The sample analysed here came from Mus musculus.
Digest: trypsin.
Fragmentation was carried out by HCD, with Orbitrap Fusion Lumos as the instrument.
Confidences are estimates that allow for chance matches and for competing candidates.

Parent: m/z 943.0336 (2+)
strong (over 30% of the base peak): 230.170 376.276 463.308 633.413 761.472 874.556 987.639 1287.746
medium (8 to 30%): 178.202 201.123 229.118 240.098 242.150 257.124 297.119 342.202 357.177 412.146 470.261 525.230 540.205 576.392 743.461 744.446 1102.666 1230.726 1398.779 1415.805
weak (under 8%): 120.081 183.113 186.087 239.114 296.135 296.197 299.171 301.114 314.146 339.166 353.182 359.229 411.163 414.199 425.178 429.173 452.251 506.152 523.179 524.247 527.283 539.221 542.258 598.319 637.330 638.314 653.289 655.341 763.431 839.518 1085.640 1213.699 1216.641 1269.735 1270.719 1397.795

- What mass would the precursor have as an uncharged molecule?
  Take the m/z, subtract 1.00728, multiply what remains by 2, and you get 1884.053 Da.

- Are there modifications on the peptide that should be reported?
  Yes, it is modified: a TMT 6/10/11-plex tag on K15.

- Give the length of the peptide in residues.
  Residues: 15.

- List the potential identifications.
  LDLQQGQDLLQGLSK(tmt)
Certainty: near certain
Lower-ranked matches: none

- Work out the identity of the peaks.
  633.413 y4, 761.472 y5, 463.308 y2, 874.556 y6, 1287.746 y10, 376.276 y1, 230.170 intact tag, 987.639 y7, 1102.666 y8, 744.446 y5-NH3, 229.118 b2, 242.150 LQ internal, 576.392 y3, 201.123 a2, 357.177 DLQ internal, 743.461 y5-H2O, 342.202 b3, 1398.779 y11-NH3, 1415.805 y11, 470.261 b4, 1230.726 y9, 257.124 QQ internal, 1270.719 y10-NH3, 314.146 QQG internal, 301.114 GQD internal, 429.173 QGQD internal, 1213.699 y9-NH3, 598.319 b5, 186.087 QG internal, 655.341 b6, 638.314 b6-NH3, 1397.795 y11-H2O, 763.431 y12-H2O^2, 414.199 GQDL internal, 1269.735 y10-H2O, 637.330 b6-H2O, 299.171 LQG internal, 1085.640 y8-NH3, 452.251 b4-H2O

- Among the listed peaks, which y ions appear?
  y1, y2, y3, y4, y5, y6, y7, y8, y9, y10 and y11.

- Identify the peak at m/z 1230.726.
  m/z 1230.726: y9, the last 9 residues (QDLLQGLSK), charge 1+.

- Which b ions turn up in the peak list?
  b2, b3, b4, b5 and b6.